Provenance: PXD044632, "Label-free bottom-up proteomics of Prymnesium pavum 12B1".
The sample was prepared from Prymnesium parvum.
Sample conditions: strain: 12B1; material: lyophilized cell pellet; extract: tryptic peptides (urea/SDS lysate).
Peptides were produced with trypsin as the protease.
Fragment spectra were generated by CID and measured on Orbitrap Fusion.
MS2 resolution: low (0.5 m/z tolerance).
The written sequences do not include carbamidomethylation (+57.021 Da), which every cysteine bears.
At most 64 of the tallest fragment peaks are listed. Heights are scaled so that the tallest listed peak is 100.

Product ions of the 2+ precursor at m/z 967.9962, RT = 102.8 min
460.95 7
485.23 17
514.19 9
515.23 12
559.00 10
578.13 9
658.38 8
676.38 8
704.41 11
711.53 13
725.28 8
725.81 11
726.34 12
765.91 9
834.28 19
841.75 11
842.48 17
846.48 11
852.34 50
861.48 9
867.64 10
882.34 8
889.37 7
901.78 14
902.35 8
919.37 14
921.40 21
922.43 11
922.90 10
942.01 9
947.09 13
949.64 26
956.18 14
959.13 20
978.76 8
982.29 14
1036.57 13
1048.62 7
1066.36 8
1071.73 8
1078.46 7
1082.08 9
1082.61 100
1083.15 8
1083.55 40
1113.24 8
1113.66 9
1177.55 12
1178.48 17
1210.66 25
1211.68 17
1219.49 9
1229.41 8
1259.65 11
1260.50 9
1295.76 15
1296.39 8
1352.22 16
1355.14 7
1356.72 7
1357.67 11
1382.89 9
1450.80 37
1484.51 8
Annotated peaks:
y6 711.53
y8 921.40
y9 1036.57
y13 1450.80
y16^2 861.48
b5 485.23
b9-17 882.34
prec-18^2 959.13
y8 iso1 922.43
Sequence: NVIGTPGFIDPLYTQSGR (very likely, 90%)
Molecular formula: C87H135N23O27
Calculated mass: 1933.9898 Da
Explained intensity: 16%
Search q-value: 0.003
Protein: Protein kinase domain-containing protein (AB1Y20_018345, A0AB34JRM4)
Precursor neutral mass: 1933.978 Da
Residues whose order the peaks leave open: N1-V2, I3-T5, P6-I9, P11-L12, Y13-R18